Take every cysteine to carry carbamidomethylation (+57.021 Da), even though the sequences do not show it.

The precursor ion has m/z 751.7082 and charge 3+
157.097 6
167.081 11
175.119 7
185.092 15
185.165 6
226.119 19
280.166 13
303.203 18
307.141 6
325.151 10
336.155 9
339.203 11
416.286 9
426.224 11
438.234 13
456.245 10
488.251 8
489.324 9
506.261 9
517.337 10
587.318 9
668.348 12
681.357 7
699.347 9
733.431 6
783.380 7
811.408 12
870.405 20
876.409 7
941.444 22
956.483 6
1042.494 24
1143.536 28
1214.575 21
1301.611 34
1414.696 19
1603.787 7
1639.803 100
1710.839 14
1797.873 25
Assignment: SAPSISAPQLSATTASDLEHNR, probability 98%
Modified residues: none
Theoretical neutral mass: 2252.1033 Da
Error: -0.2 ppm
Intensity explained: 75%
Organism: Sordaria macrospora
Annotation: 175.119 y1 | 426.224 y3 | 668.348 y5 | 783.380 y6 | 870.405 y7 | 941.444 y8 | 1042.494 y9 | 1143.536 y10 | 1214.575 y11 | 1301.611 y12 | 1414.696 y13 | 1639.803 y15 | 1710.839 y16 | 1797.873 y17 | 456.245 b5 | 811.408 y15-H2O^2+ | 325.151 b4-H2O | 438.234 b5-H2O | 157.097 int(PS-CO) | 167.081 int(PS-H2O) | 185.092 int(PS) | 226.119 int(PQ) | 339.203 int(PQL)

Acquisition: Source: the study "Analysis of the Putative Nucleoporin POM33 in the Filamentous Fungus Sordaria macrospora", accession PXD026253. The sample is from Sordaria macrospora. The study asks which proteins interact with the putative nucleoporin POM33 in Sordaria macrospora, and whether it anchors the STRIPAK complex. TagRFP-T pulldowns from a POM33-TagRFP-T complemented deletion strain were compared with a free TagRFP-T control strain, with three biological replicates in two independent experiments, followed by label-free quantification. Experimental condition: material: mycelium; medium: biomalt maize medium (BMM), liquid; time: 3 days growth; extract: anti-TagRFP-T pulldown, in-gel tryptic digest. Enzyme: trypsin. For these measurements the instrument was Q Exactive HF. The peak lists were processed by MaxQuant, which moves fragments of known charge to their 1+ m/z.